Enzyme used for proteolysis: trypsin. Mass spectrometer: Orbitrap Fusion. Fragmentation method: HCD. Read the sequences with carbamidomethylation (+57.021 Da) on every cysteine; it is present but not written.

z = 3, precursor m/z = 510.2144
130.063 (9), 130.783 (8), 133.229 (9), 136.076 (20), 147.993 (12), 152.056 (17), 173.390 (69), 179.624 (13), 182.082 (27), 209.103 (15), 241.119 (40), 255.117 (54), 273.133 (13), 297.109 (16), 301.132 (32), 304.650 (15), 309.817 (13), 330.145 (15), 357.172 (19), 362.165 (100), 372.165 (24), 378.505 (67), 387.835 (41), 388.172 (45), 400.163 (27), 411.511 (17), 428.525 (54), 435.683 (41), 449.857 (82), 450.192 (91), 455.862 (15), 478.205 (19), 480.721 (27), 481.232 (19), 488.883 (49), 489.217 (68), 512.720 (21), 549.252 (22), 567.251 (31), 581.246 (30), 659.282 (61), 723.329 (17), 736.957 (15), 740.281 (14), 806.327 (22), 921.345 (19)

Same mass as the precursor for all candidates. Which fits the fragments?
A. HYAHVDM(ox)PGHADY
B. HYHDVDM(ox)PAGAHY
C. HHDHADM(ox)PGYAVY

A: HYAHVDM(ox)PGHADY.

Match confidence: 0.99
Interpreted peaks:
y1 182.082
y2 297.109
y6 659.282
y6++ 330.145
y7 806.327
y8 921.345
b2 301.132
b3 372.165
b4++ 255.117
b5++ 304.650
b6 723.329
b6++ 362.165
b7++ 435.683
b9++ 512.720
b10++ 581.246
a2 273.133
precursor-CH4SO+++ 488.883
internal-PGHAD 478.205
immonium Y 136.076
precursor-CH4SO+++ isotope 489.217